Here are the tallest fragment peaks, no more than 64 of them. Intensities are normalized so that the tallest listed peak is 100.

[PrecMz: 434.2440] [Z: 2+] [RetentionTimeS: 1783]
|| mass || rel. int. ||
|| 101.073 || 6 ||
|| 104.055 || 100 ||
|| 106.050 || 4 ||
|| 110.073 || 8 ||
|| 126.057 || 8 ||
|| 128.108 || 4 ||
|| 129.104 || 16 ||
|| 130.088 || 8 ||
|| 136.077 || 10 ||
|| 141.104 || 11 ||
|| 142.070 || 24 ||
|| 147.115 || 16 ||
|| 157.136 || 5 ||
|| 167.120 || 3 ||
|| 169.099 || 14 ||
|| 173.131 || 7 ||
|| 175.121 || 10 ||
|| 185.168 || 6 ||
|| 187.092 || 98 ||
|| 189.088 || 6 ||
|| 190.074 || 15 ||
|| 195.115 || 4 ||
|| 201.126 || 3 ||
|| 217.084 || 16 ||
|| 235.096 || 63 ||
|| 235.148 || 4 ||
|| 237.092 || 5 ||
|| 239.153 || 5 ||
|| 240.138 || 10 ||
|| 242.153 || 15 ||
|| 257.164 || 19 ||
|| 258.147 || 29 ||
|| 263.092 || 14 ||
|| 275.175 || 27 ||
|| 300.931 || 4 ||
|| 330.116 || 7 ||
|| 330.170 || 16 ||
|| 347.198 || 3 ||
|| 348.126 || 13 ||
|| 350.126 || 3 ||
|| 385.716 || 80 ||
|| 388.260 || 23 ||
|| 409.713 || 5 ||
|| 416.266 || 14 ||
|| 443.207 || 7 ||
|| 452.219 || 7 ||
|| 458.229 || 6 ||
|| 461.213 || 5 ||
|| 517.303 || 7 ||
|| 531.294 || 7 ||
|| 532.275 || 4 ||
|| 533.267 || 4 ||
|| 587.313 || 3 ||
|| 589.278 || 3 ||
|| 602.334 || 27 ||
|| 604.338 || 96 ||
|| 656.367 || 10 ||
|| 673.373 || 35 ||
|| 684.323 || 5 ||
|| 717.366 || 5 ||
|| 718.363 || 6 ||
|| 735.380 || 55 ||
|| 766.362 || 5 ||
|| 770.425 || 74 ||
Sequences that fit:
1) PPAADQLR 0.99
Calculated monoisotopic mass: 866.4610 Da | Mass error: +14.3 ppm | Explained intensity: 24% | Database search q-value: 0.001 | Cleavage: one end was not made by the enzyme | Stretches of unproven order: Q6-L7
Peak annotations: 101.07 immonium Q, 167.12 a2, 175.12 y1, 195.12 b2, 240.14 int(PAA), 385.72 y7++, 416.27 y3, 452.22 b5, 531.29 y4, 602.33 y5, 673.37 y6, 770.43 y7

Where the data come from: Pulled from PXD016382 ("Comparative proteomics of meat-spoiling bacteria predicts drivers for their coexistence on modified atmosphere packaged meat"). Protease: trypsin. These are HCD spectra acquired on Q Exactive HF-X.